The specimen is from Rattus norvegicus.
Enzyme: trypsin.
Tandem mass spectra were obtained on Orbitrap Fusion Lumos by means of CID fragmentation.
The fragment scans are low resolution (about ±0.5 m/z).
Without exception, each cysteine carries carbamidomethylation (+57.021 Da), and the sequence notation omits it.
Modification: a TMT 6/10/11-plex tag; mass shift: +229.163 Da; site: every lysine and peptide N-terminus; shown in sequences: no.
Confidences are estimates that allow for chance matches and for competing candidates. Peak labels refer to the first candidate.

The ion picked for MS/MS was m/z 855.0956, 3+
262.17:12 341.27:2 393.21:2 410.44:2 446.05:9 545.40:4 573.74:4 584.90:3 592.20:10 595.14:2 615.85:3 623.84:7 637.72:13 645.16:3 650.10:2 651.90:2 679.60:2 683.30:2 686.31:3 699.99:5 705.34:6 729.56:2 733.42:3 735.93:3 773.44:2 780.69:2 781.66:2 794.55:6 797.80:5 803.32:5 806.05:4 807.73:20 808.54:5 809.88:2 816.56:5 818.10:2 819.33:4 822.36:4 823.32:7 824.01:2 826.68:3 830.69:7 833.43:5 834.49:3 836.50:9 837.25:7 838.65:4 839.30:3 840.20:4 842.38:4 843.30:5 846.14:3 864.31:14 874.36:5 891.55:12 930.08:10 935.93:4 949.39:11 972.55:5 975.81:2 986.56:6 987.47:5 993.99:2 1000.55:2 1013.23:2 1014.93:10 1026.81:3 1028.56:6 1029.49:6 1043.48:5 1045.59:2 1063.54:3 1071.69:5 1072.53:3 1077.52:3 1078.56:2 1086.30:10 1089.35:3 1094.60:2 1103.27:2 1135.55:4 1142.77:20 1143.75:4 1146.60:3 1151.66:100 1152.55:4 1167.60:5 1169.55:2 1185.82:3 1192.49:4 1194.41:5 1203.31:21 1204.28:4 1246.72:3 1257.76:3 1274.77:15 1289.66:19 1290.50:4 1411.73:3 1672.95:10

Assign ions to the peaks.
262.17 y2 | 393.21 b1 | 446.05 b5²⁺ | 592.20 y6 | 637.72 b9²⁺ | 705.34 y7 | 807.73 b13²⁺ | 836.50 y8 | 864.31 b14²⁺ | 891.55 b5 | 930.08 b15²⁺ | 949.39 y9 | 972.55 y19²⁺ | 986.56 b16²⁺ | 1014.93 b17²⁺ | 1071.69 b7-H2O | 1086.30 y21²⁺ | 1135.55 y11 | 1142.77 b20-H2O²⁺ | 1146.60 b8 | 1151.66 b20²⁺ | 1192.49 y12 | 1274.77 b9 | 1289.66 y13 | 1290.50 y13 M+1 | 1672.95 y17

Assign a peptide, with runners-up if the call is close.
YLNRDPTGQPGGELMLGGTDSR
Confidence in the match: very high

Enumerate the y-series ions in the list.
y2, y6, y7, y8, y9, y11, y12, y13, y17, y19 and y21.

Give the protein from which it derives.
Cathepsin D (Ctsd, P24268), residues 227 to 248.

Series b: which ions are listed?
b1, b5, b8, b9, b13, b14, b15, b16, b17 and b20.